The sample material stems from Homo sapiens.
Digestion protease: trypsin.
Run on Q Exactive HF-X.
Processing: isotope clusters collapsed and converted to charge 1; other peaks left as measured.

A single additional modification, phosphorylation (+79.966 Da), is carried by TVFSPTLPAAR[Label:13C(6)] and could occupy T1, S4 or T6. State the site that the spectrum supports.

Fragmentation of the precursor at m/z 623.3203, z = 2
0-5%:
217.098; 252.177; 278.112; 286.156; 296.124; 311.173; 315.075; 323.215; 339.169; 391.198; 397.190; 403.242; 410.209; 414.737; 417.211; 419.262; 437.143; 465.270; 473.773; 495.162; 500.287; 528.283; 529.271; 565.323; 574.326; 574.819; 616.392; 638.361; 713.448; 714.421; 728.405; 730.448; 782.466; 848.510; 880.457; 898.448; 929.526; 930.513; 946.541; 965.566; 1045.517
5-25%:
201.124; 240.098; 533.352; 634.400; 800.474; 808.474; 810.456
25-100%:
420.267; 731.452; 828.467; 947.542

S4 accounts for y6 at 634.400 and y7 at 731.452, which T6 cannot do. Putting the modification on S4 matches b2 at 201.124, y8 at 898.448 and y9 at 1045.517; putting it on T1 does not. The location is S4: TVFS[Phospho]PTLPAAR[Label:13C(6)].

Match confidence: 0.99
Fragment assignments: 252.177 -> y2, 323.215 -> y3, 420.267 -> y4, 533.352 -> y5, 634.400 -> y6, 731.452 -> y7, 898.448 -> y8, 1045.517 -> y9, 201.124 -> b2, 403.242 -> y4-NH3, 616.392 -> y6-H2O, 713.448 -> y7-H2O, 714.421 -> y7-NH3, 800.474 -> y8-H3PO4, 947.542 -> y9-H3PO4, 417.211 -> b4-H3PO4, 728.405 -> b7-H3PO4, 574.326 -> prec-H3PO4^2, 315.075 -> int(FS[Phospho])